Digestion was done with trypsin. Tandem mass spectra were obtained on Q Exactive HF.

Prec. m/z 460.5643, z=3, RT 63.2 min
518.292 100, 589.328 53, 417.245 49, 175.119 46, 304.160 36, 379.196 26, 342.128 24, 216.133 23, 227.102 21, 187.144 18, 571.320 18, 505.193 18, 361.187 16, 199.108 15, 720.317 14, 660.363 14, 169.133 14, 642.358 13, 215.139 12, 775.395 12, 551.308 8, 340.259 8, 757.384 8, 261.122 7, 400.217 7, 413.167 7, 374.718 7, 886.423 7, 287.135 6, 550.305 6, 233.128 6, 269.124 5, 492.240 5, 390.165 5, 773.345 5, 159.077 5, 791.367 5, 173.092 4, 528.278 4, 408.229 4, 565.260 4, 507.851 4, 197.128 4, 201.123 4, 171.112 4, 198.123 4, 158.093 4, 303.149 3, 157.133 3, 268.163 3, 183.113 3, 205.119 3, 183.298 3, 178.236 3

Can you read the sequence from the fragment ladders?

The 3+ precursor ion, m/z 460.5643, has neutral mass 1378.671 Da.

y ladder from the C-terminus, baseline water + proton = 19.018:
y1 175.119: +156.101 = R
y2 304.160: +129.041 = E
y3 417.245: +113.085 = L/I
y4 518.292: +101.047 = T
y5 589.328: +71.036 = A
y6 660.363: +71.035 = A
y7 775.395: +115.032 = D
What is left from the last y ion to MH+: 604.28 = an unassigned stretch

b series, N-terminal end first, starting from the mass of a proton (1.007):
b2 216.133: +215.126 = a gap that could be K + S
b3 379.196: +163.063 = Y
b(n) 720.317: +341.121 = an unassigned stretch

From b 379.196, y 775.395 and the neutral mass: 226.09 = a gap that could be E + P

Partial sequence: [gap 215.126]Y[gap 226.09]DAATLER. Any L could be I.

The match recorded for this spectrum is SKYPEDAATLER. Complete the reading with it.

215.126: SK, 215.127 by calculation
226.09: PE, 226.095 by calculation
The peptide's calculated mass is 1378.673 Da.

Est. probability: 99%
Annotation:
mz,ion
175.119,y1
304.160,y2
417.245,y3
518.292,y4
589.328,y5
660.363,y6
775.395,y7
216.133,b2
379.196,b3
303.149,b5 2+
720.317,b6
158.093,y1-NH3
287.135,y2-NH3
400.217,y3-NH3
571.320,y5-H2O
642.358,y6-H2O
757.384,y7-H2O
886.423,y8-H2O
492.240,y9-H2O 2+
198.123,b2-H2O
199.108,b2-NH3
361.187,b3-H2O
773.345,b7-H2O
173.092,internal-AT
187.144,internal-TL-CO
197.128,internal-TL-H2O
215.139,internal-TL
227.102,internal-PE
233.128,internal-YP-CO
261.122,internal-YP
342.128,internal-PED
390.165,internal-YPE
413.167,internal-PEDA
505.193,internal-YPED